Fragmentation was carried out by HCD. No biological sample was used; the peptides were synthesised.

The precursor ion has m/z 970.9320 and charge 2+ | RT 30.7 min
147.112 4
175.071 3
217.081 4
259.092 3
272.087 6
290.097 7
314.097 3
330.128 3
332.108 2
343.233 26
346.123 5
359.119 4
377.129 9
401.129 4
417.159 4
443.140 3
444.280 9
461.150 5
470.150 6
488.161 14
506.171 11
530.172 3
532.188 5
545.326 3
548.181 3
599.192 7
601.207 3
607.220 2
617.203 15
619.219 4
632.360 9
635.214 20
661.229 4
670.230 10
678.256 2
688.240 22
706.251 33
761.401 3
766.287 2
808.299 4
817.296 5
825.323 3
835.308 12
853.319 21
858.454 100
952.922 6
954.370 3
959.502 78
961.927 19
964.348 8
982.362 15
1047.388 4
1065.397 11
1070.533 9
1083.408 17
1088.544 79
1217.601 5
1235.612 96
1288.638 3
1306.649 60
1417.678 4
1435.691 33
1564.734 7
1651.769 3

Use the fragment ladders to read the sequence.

The 2+ precursor ion, m/z 970.9320, has neutral mass 1939.849 Da.

y-ion ladder, read starting at the C-terminus, from H2O plus a proton (19.018):
y1 147.112: +128.094 = K
y3 343.233: +196.121 = a gap that may be P + V (this step gives no order)
y4 444.280: +101.047 = T
y5 545.326: +101.046 = T
y6 632.360: +87.034 = S
y7 761.401: +129.041 = E
y8 858.454: +97.053 = P
y9 959.502: +101.048 = T
y10 1088.544: +129.042 = E
y11 1235.612: +147.068 = F
y12 1306.649: +71.037 = A
y13 1435.691: +129.042 = E
y14 1564.734: +129.043 = E
y15 1651.769: +87.035 = S
From the final y ion to the full peptide (MH+): 289.09 = a gap that may be C(+57.02) + E (this step gives no order)

From the N-terminus, the b series, with one proton (1.007) as its origin:
b2 175.071: +174.064 = a gap consistent with S + S
b3 290.097: +115.026 = D
b4 377.129: +87.032 = S
b5 506.171: +129.042 = E
b6 635.214: +129.043 = E
b7 706.251: +71.037 = A
b8 853.319: +147.068 = F
b9 982.362: +129.043 = E
b10 1083.408: +101.046 = T

So far the sequence reads <gap 174.064>DSEEAFETPESTT<gap 196.121>K, with masses in place of the unread parts.

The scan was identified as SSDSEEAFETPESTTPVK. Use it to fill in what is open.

174.064 = SS (calculated 174.064)
196.121 = PV (calculated 196.121)
Calculated mass 1939.853 Da; observed 1939.849 Da.

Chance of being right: 0.99
Labelled peaks:
147.112  y1+
175.071  b2+
217.081  SE internal
259.092  EE internal
272.087  b3-H2O+
290.097  b3+
314.097  DSE-H2O internal
330.128  EEA internal
332.108  DSE internal
343.233  y3+
346.123  SEE internal
359.119  b4-H2O+
377.129  b4+
417.159  SEEA internal
444.280  y4+
461.150  DSEE internal
488.161  b5-H2O+
506.171  b5+
545.326  y5+
607.220  a6+
617.203  b6-H2O+
632.360  y6+
635.214  b6+
678.256  a7+
688.240  b7-H2O+
706.251  b7+
761.401  y7+
825.323  a8+
835.308  b8-H2O+
853.319  b8+
858.454  y8+
954.370  a9+
959.502  y9+
961.927  parent-H2O++
964.348  b9-H2O+
982.362  b9+
1065.397  b10-H2O+
1070.533  y10-H2O+
1083.408  b10+
1088.544  y10+
1217.601  y11-H2O+
1235.612  y11+
1288.638  y12-H2O+
1306.649  y12+
1417.678  y13-H2O+
1435.691  y13+
1564.734  y14+
1651.769  y15+